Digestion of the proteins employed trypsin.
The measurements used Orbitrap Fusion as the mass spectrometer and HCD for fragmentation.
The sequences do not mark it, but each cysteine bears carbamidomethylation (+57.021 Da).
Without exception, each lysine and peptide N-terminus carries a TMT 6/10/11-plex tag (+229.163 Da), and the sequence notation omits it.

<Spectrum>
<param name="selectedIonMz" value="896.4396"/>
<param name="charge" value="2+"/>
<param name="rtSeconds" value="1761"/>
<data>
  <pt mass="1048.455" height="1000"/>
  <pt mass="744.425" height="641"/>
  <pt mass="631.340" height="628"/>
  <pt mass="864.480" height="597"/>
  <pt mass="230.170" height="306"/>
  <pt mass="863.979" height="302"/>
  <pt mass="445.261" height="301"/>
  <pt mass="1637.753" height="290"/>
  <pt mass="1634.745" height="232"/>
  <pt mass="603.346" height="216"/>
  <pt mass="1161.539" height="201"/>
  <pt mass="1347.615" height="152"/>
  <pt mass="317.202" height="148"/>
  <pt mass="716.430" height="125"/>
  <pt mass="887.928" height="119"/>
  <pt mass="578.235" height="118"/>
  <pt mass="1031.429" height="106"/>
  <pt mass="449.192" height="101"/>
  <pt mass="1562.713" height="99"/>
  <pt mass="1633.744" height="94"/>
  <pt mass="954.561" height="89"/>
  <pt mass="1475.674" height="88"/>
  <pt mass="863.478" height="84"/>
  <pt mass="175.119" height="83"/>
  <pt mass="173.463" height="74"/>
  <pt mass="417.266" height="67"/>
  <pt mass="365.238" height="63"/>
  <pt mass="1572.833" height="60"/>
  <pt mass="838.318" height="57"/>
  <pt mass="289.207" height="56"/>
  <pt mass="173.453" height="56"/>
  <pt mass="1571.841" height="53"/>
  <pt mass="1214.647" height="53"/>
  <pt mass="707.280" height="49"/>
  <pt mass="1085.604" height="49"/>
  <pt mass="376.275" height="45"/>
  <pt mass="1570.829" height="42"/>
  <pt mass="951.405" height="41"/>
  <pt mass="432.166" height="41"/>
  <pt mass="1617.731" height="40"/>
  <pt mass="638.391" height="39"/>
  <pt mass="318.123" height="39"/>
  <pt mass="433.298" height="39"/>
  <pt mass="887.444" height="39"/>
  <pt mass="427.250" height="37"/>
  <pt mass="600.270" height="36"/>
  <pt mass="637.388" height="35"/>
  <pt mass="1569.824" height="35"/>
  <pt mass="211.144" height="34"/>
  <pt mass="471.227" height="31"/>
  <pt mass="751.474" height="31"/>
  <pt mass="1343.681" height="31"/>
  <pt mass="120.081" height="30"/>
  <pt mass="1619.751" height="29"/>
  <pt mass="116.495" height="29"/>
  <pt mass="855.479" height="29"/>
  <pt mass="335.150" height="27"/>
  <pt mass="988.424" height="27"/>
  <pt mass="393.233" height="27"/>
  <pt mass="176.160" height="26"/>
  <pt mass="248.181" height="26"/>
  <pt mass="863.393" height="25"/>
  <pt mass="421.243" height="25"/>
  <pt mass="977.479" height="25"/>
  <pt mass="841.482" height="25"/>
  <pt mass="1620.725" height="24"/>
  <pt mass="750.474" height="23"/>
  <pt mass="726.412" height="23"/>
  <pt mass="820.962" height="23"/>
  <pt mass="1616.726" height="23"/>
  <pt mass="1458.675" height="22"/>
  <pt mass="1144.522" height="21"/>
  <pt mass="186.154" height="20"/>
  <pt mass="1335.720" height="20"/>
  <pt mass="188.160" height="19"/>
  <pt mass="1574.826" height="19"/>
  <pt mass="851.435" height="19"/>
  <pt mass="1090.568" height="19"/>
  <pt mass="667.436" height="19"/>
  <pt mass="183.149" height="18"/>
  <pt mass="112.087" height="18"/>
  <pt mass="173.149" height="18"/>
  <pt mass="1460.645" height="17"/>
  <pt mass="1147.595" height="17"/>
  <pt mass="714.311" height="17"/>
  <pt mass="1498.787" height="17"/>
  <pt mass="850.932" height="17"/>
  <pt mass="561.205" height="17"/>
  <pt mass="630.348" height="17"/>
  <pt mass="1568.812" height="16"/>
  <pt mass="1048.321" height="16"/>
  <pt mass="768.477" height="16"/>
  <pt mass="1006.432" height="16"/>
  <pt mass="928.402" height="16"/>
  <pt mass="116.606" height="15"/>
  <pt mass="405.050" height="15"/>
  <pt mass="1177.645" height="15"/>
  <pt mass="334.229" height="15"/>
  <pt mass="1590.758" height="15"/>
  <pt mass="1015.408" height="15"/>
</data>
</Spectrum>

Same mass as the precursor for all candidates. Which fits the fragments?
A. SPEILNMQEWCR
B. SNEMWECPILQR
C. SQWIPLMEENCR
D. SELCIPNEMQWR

Option: C; peptide: SQWIPLMEENCR. b and y ions matched: 5 for A, 5 for B, 20 for C and 5 for D.

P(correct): 99%
Fragment matches:
  175.119 y1
  335.150 y2
  449.192 y3
  578.235 y4
  707.280 y5
  838.318 y6
  951.405 y7
  1048.455 y8
  1161.539 y9
  1347.615 y10
  1475.674 y11
  317.202 b1
  445.261 b2
  631.340 b3
  744.425 b4
  841.482 b5
  954.561 b6
  1085.604 b7
  1214.647 b8
  1343.681 b9
  318.123 y2-NH3
  432.166 y3-NH3
  561.205 y4-NH3
  1031.429 y8-NH3
  1144.522 y9-NH3
  427.250 b2-H2O
  726.412 b4-H2O
  289.207 a1
  417.266 a2
  603.346 a3
  716.430 a4
  887.928 prec-NH3++
  183.149 int IP-CO
  211.144 int IP
  471.227 int PLME
  600.270 int PLMEE
  714.311 int PLMEEN
  112.087 R-NH3 immonium
  230.170 intact tag